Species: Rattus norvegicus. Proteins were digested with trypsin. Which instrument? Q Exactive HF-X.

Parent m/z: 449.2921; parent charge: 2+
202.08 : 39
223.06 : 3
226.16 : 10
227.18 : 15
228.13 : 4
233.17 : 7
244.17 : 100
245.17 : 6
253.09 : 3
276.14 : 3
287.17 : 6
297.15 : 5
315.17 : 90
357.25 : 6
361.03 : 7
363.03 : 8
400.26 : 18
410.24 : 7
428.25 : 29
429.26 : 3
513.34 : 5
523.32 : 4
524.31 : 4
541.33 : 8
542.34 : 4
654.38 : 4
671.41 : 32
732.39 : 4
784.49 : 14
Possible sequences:
- ILSNLIPK	99%
Mods: none | Precursor error: +0.2 ppm | Matched intensity: 47% | Bonds covered: 5 of 7 | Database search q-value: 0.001 | Precursor neutral mass: 896.570 Da | Specificity: one end was not made by the enzyme
Peaks accounted for:
- y2, 244.17
- y3, 357.25
- b4-H2O, 410.24
- b4, 428.25
- a5, 513.34
- b5-H2O, 523.32
- b5-NH3, 524.31
- b5, 541.33
- y6-NH3, 654.38
- y6, 671.41
- y7, 784.49